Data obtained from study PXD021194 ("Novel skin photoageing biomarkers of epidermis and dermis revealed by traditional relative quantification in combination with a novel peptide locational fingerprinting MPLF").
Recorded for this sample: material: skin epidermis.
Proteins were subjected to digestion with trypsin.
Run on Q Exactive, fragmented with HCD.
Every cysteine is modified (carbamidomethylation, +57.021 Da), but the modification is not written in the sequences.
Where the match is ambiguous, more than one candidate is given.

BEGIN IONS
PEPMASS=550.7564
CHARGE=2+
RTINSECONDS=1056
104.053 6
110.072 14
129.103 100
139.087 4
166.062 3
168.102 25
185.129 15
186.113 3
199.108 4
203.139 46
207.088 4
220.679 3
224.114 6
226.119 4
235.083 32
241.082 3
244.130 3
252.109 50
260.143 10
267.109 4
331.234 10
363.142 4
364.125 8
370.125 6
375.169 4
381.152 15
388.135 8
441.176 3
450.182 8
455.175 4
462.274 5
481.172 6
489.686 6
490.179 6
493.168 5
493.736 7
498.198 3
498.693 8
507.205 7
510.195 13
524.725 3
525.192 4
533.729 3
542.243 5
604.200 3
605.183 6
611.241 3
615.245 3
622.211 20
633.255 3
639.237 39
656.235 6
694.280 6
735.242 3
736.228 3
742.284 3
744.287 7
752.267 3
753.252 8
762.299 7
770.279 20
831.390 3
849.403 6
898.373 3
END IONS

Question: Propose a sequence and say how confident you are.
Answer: NHEEEMKAL
Assignment confidence: 99%

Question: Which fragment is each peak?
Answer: imm. M 104.053; imm. H 110.072; y2-H2O 185.129; y2 203.139; a2 224.114; b2-NH3 235.083; b2 252.109; internal MK 260.143; internal HE 267.109; y3 331.234; b3-H2O 363.142; b3-NH3 364.125; internal EEE-H2O 370.125; b3 381.152; internal EEE 388.135; b7-NH3²⁺ 441.176; y4 462.274; b4-NH3 493.168; y8²⁺ 493.736; b4 510.195; internal HEEE 525.192; precursor-NH3²⁺ 542.243; a5 611.241; b5-NH3 622.211; b5 639.237; a6 742.284; b6-H2O 752.267; b6-NH3 753.252; b6 770.279; y7-H2O 831.390; y7 849.403; b7 898.373